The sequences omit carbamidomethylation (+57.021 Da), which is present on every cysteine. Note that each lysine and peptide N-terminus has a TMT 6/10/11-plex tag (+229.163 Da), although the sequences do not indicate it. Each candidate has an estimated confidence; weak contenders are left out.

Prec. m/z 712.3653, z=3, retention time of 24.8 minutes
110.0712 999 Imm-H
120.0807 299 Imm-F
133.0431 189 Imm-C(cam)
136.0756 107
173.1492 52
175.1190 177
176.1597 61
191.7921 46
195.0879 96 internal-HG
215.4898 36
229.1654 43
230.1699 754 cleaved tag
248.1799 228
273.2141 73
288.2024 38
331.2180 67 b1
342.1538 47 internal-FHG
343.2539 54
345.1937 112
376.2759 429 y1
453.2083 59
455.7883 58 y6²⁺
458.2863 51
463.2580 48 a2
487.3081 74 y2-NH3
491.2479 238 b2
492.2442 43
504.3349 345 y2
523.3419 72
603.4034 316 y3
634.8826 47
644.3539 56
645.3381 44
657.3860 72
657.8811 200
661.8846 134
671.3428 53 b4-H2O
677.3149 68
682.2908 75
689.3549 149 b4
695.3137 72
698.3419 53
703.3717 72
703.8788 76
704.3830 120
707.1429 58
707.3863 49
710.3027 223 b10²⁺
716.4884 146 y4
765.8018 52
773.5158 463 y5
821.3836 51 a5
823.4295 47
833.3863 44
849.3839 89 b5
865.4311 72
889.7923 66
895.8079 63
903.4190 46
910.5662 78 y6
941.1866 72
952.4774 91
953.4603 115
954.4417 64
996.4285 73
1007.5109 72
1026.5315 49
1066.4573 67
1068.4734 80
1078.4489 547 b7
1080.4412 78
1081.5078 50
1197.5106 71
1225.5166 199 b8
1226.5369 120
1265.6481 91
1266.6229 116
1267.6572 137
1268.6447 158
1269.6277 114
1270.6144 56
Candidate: TCPTCNDFHGLVQK
Confidence in the match: high
Mods: only the fixed ones
Precursor mass error: +1.7 ppm
Share of listed intensity explained: 57%
Bond coverage: 11 of 13
Protein: Protein kinase C-binding protein NELL2 (NELL2, Q99435)

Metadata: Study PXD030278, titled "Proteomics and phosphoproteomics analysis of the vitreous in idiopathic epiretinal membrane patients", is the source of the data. This sample is of Homo sapiens origin. Digestion protease: trypsin. The measurements used Orbitrap Exploris 480 as the mass spectrometer and HCD for fragmentation.